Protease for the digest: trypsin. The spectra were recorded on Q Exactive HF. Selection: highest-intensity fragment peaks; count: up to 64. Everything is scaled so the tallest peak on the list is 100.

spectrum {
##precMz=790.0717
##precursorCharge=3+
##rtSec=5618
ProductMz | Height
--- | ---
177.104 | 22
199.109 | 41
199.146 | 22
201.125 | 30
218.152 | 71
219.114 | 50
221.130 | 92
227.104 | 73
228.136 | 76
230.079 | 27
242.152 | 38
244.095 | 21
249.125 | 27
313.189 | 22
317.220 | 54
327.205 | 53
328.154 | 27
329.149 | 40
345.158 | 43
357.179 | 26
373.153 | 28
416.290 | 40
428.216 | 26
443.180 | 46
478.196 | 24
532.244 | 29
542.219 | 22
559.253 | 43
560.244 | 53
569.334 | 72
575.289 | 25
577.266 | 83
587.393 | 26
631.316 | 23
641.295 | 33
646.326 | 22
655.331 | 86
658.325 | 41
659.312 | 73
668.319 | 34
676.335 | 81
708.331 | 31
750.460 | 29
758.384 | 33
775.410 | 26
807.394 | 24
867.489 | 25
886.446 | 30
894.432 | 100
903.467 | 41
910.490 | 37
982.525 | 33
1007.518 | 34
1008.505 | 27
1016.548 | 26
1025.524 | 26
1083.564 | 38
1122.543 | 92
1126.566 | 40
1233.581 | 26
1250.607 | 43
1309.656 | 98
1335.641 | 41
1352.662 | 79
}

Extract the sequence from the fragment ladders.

The precursor ion (m/z 790.0717, charge 3+) has a neutral mass of 2367.193 Da.

y-ion series, C-terminus onward, starting at 19.018 (water plus a proton):
y2 218.152: +199.134 = possibly A + K
y3 317.220: +99.068 = V
y4 416.290: +99.070 = V
y5 587.393: +171.103 = K(+43.01)
y6 750.460: +163.067 = Y
y7 910.490: +160.030 = C(+57.02)
y8 1025.524: +115.034 = D
y9 1126.566: +101.042 = T
y11 1352.662: +226.096 = possibly E + P
Delta (MH+ - last y): 1015.54 = a stretch that the mass alone does not identify

Reading from the N-terminal end, the b series starts at a proton (1.007):
b2 249.125: +248.118 = possibly F + T
b4 478.196: +229.071 = possibly D + N
b5 577.266: +99.070 = V
b6 676.335: +99.069 = V
b7 775.410: +99.075 = V
b8 903.467: +128.057 = Q
b9 1016.548: +113.081 = L/I

Partial sequence: (248.118 Da)(229.071 Da)VVVQL(226.096 Da)TDC(cam)YK(carb)VV(199.134 Da). I and L are not distinguished.

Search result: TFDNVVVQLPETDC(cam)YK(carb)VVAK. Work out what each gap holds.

TF weighs 248.116, for the gap of 248.118.
DN weighs 229.070, for the gap of 229.071.
PE weighs 226.095, for the gap of 226.096.
AK weighs 199.132, for the gap of 199.134.
Calculated mass 2367.178 Da; observed 2367.193 Da.

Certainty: 90%
Marked peaks: {"internal-PE-CO": 199.109, "internal-VV": 199.146, "y2-NH3": 201.125, "y2": 218.152, "a2": 221.130, "internal-PE": 227.104, "internal-VQ": 228.136, "internal-DN": 230.079, "internal-QL": 242.152, "b2": 249.125, "internal-NVV": 313.189, "y3": 317.220, "internal-VVQ": 327.205, "internal-PET": 328.154, "internal-DNV": 329.149, "y4": 416.290, "internal-DNVV": 428.216, "internal-PETD": 443.180, "b4": 478.196, "b5-H2O": 559.253, "b5-NH3": 560.244, "b5": 577.266, "y5": 587.393, "b6-H2O": 658.325, "b6-NH3": 659.312, "y11-NH3++": 668.319, "b6": 676.335, "y6": 750.460, "b7-NH3": 758.384, "b7": 775.410, "b8-NH3": 886.446, "b8": 903.467, "y7": 910.490, "b9": 1016.548, "y8": 1025.524, "y9": 1126.566, "y11-NH3": 1335.641, "y11": 1352.662}